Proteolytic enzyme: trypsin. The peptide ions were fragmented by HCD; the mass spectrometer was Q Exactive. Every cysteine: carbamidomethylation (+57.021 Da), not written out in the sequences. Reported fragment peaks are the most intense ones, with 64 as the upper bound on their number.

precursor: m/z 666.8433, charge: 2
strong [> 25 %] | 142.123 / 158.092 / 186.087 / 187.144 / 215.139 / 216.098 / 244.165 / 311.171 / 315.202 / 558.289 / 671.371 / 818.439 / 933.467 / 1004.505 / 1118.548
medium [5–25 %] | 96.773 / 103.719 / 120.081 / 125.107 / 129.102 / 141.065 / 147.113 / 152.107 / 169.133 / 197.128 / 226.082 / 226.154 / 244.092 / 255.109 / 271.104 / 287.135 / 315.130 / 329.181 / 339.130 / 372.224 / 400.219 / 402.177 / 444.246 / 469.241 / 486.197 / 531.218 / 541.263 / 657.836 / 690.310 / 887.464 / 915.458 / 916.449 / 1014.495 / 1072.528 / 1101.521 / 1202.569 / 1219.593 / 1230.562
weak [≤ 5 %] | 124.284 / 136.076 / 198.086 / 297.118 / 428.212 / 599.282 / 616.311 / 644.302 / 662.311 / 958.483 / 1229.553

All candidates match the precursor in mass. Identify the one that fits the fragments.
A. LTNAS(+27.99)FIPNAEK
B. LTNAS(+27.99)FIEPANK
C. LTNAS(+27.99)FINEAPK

The answer is LTNAS(+27.99)FINEAPK, option C. The matched b and y ions number 12 for A, 13 for B and 15 for C.

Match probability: 90%
Peaks accounted for:
  147.11 y(1)+
  244.17 y(2)+
  315.20 y(3)+
  444.25 y(4)+
  558.29 y(5)+
  671.37 y(6)+
  818.44 y(7)+
  933.47 y(8)+
  1004.51 y(9)+
  1118.55 y(10)+
  1219.59 y(11)+
  215.14 b(2)+
  329.18 b(3)+
  400.22 b(4)+
  662.31 b(6)+
  129.10 y(1)-H2O+
  226.15 y(2)-H2O+
  541.26 y(5)-NH3+
  915.46 y(8)-H2O+
  916.45 y(8)-NH3+
  1101.52 y(10)-NH3+
  1202.57 y(11)-NH3+
  197.13 b(2)-H2O+
  311.17 b(3)-H2O+
  644.30 b(6)-H2O+
  187.14 a(2)+
  372.22 a(4)+
  657.84 precursor-H2O++
  158.09 internal NA-CO
  186.09 internal NA
  198.09 internal TN-H2O
  216.10 internal TN
  226.08 internal NE-H2O
  244.09 internal NE
  287.14 internal TNA
  297.12 internal NEA-H2O
  315.13 internal NEA
  428.21 internal INEA
  120.08 immonium F